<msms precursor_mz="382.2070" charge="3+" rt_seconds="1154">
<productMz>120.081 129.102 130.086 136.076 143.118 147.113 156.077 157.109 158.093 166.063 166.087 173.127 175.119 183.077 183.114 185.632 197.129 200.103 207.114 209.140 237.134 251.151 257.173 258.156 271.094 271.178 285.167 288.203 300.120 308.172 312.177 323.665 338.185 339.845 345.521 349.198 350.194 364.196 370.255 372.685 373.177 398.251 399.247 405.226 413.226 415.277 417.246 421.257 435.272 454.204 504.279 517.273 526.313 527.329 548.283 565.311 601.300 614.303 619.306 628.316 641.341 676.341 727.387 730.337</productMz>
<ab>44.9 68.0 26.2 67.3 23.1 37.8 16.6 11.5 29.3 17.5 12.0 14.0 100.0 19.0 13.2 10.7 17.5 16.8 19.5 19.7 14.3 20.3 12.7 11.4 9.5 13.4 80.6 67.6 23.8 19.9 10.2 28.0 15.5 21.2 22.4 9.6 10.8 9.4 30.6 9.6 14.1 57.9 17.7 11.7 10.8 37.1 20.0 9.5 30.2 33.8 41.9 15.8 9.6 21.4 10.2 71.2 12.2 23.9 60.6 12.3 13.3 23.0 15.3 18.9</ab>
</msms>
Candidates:
  RQLQDSELR	99%
Precursor error: -0.4 ppm; Explained intensity: 36%; Bonds covered: 7 of 8; Source protein: B30.2/SPRY domain-containing protein (si:ch211-14a17.10, A0A8P4GA14); Residues: 1229-1237
Peak assignments: 157.109: y1-H2O, 158.093: y1-NH3, 175.119: y1, 257.173: a2, 271.178: y2-NH3, 285.167: b2, 288.203: y2, 370.255: a3, 398.251: b3, 417.246: y3, 504.279: y4, 526.313: b4, 601.300: y5-H2O, 619.306: y5, 641.341: b5, 730.337: y6-NH3

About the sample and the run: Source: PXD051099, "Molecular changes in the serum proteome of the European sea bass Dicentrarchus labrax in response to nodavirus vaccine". Source organism: Dicentrarchus labrax. Recorded for this sample: material: blood serum. Protein digestion was performed with trypsin. Tandem mass spectra were obtained on Orbitrap Exploris 480.